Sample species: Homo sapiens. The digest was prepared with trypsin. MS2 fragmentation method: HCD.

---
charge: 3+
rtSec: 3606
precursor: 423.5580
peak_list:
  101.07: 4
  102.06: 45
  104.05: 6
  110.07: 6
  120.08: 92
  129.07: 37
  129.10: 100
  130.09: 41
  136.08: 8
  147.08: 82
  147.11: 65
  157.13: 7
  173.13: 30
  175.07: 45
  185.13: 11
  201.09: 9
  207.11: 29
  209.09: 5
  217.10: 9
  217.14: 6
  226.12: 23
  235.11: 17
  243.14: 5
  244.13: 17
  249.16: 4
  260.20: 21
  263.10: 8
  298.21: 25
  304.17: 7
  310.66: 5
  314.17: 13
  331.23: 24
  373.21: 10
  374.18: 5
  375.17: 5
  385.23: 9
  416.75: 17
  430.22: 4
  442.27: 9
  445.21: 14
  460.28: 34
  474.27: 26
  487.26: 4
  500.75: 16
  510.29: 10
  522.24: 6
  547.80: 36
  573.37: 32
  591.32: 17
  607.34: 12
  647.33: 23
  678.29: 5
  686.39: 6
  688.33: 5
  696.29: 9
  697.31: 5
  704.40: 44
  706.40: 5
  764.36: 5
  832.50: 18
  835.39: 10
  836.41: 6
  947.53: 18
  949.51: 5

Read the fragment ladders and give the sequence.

The precursor has m/z 423.5580 and charge 3+, which gives a neutral mass of 1267.652 Da.

Stepping through the y ions from the C-terminus, beginning from water plus a proton (19.018):
y1 147.11: +128.09 = K
y2 260.20: +113.09 = L/I
y3 331.23: +71.03 = A
y4 460.28: +129.05 = E
y5 573.37: +113.09 = L/I
y6 704.40: +131.03 = M
y7 832.50: +128.10 = K
y8 947.53: +115.03 = D
From the final y ion to the full peptide (MH+): 321.13 = a gap, left open

Together the steps give (321.13 Da)DKMLEALK, with each open stretch written as its mass. L stands for leucine or isoleucine, which have the same mass.

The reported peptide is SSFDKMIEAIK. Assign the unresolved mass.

321.13 = SSF (calculated 321.132)
The peptide's calculated mass is 1267.648 Da.

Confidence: confident, 99%
Fragment matches:
immonium E: 102.06
immonium M: 104.05
immonium F: 120.08
y1-H2O: 129.10
y1-NH3: 130.09
a2: 147.08
y1: 147.11
int. AI-CO: 157.13
b2: 175.07
int. AI: 185.13
int. EA: 201.09
int. SF-CO: 207.11
int. SF-H2O: 217.10
int. SF: 235.11
int. IE: 243.14
int. DK: 244.13
y2: 260.20
int. FD: 263.10
int. IEA: 314.17
y3: 331.23
int. MIE: 374.18
int. DKM: 375.17
y7++: 416.75
y4-H2O: 442.27
int. MIEA: 445.21
y4: 460.28
y8++: 474.27
int. FDKM: 522.24
y9++: 547.80
y5: 573.37
b6-H2O: 678.29
y6-H2O: 686.39
y6: 704.40
y7: 832.50
y8: 947.53